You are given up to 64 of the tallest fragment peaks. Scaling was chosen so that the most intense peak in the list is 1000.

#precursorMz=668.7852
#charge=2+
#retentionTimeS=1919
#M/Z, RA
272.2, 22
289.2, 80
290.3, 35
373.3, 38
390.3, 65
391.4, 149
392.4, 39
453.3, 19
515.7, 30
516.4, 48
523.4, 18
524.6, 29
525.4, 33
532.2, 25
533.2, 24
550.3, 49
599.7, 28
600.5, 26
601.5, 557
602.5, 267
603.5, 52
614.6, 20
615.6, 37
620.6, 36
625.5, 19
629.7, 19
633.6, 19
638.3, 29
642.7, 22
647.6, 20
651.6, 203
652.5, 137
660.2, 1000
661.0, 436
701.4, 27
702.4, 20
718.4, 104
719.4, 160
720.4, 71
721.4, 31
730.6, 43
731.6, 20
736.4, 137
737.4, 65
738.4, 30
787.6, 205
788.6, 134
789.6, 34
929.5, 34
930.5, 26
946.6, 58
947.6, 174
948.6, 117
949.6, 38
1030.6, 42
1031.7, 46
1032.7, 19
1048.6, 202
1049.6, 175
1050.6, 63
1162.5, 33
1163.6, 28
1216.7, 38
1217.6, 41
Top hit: C[Propionamide]NTC[Carbamidomethyl]GEPITDR
ID confidence: 70%
Other candidates: none in contention
Peak labels: 289.2 (b2), 290.3 (y2), 390.3 (b3), 391.4 (y3), 392.4 (y3 isotope), 550.3 (b4), 601.5 (y5), 602.5 (y5 isotope), 660.2 (precursor-18^2), 718.4 (b6-18), 719.4 (b6-17), 720.4 (b6-17 isotope), 730.6 (y6), 731.6 (y6 isotope), 736.4 (b6), 737.4 (b6 isotope), 787.6 (y7), 788.6 (y7 isotope), 946.6 (b8), 947.6 (y8), 948.6 (y8 isotope), 1048.6 (y9), 1162.5 (b10), 1163.6 (b10 isotope)

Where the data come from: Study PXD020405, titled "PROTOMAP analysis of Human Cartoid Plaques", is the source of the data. Sample from Homo sapiens. Protease for the digest: trypsin. Spectra were acquired by CID fragmentation. Fragments were measured at unit resolution, so match them within 0.5 m/z.